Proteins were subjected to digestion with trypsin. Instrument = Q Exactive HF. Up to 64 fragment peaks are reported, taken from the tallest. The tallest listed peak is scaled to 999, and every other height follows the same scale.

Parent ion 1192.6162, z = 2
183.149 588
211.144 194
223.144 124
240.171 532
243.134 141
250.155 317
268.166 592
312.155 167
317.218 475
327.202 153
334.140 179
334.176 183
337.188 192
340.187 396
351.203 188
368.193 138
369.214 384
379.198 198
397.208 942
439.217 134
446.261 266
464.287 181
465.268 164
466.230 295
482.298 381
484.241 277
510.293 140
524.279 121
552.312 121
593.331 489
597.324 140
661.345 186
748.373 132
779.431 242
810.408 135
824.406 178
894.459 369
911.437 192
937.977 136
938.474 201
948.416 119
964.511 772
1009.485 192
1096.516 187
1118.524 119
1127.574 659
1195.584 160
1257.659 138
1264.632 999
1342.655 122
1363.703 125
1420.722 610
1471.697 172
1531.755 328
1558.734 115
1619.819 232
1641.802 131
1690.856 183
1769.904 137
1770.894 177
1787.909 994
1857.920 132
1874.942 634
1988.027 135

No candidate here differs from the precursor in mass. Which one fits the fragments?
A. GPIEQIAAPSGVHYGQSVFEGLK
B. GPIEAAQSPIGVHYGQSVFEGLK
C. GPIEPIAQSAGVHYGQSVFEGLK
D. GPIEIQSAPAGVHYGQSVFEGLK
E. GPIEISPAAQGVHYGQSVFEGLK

GPIEISPAAQGVHYGQSVFEGLK (E). The number of matched b and y ions is 13 for A, 13 for B, 13 for C, 16 for D and 22 for E.

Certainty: 0.99
Annotated peaks:
1264.632 → y11
1787.909 → y17
397.208 → b4
964.511 → b10
1127.574 → y10
1874.942 → y18
1420.722 → b14
268.166 → b3
183.149 → int PI-CO
240.171 → a3
593.331 → y5
317.218 → y3
340.187 → int PIE
369.214 → a4
482.298 → a5
894.459 → y17^2
1531.755 → y14-NH3
250.155 → b3-H2O
446.261 → y4
779.431 → y7
1619.819 → y15
938.474 → y18^2 iso1
379.198 → b4-H2O
211.144 → int PI
1690.856 → y16
334.176 → int SVF
334.140 → int FEG
1770.894 → y17-NH3
243.134 → int IE
510.293 → b5
597.324 → b6
1257.659 → b13
368.193 → int PAAQ
1769.904 → y17-H2O
937.977 → y18^2
1988.027 → y19
810.408 → y15^2
1857.920 → y18-NH3
1363.703 → y12
524.279 → int PAAQGV